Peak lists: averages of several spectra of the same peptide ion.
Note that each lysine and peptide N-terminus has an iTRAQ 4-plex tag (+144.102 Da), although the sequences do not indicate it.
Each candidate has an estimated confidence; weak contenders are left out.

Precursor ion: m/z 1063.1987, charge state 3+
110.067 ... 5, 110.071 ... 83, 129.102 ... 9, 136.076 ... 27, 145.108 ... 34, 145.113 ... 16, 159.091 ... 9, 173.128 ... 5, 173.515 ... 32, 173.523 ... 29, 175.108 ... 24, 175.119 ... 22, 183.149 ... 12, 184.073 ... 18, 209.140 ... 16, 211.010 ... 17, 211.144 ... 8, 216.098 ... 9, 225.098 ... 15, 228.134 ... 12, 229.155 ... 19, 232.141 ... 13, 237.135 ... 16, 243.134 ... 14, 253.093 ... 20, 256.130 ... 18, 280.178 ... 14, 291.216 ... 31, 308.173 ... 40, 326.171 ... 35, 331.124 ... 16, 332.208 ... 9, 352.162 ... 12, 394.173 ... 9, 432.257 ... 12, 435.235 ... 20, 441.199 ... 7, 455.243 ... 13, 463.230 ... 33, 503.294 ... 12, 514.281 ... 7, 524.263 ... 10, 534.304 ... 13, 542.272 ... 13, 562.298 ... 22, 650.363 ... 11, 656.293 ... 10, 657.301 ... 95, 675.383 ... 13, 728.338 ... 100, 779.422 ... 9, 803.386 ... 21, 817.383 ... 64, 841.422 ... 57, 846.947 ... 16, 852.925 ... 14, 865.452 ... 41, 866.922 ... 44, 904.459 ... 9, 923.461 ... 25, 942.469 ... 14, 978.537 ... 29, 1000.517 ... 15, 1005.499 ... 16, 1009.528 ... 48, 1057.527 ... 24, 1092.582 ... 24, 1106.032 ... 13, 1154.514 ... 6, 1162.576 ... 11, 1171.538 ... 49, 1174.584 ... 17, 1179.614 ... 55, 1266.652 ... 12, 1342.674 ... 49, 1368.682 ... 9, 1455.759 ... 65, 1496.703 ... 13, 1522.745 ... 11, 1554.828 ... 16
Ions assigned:
- 175.119: y1 +R
- 232.141: y2 +G
- 432.257: y4 +SL
- 503.294: y5 +A
- 650.363: y6 +F
- 865.452: y9 +SGA
- 978.537: y10 +L
- 1092.582: y11 +N
- 1179.614: y12 +S
- 1342.674: y13 +Y
- 1455.759: y14 +L
- 1554.828: y15 +V
- 308.173: b1 +Y
- 455.243: b2 +F
- 542.272: b3 +S
- 657.301: b4 +D
- 728.338: b5 +A
- 841.422: b6 +I
- 942.469: b7 +T
- 1171.538: b9 +ND
- 1496.703: b12 +PLD
- 817.383: b13++ +H
- 866.922: b14++ +V
- 923.461: b15++ +L
- 1162.576: y12-NH3
- 1000.517: y19-NH3++
- 524.263: b3-H2O
- 1154.514: b9-NH3
- 280.178: a1
- 514.281: a3
- 1057.527: parent-NH3+++
- 183.149: int PL-CO
- 209.140: int HV-CO
- 211.144: int PL
- 216.098: int TN
- 225.098: int DH-CO
- 228.134: int NL
- 237.135: int HV
- 253.093: int DH
- 326.171: int DPL
- 331.124: int TND
- 352.162: int DHV
- 441.199: int DPLD
- 463.230: int PLDH
- 562.298: int PLDHV
- 675.383: int PLDHVL
- 110.071: imm. H
- 136.076: imm. Y
- 145.108: tag ion
Sequence: YFSDAITNDPLDHVLYSNLSGAFASLGR (confidence 0.99)
Protein match: Hsp70-Hsp90 organising protein (HOP, Q8ILC1) | Residues: 29-56 | Residues whose order the peaks leave open: N8-D9, P10-D12, S20-A22, S25-L26

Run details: The sample is from Plasmodium falciparum. How were the ions fragmented? By HCD.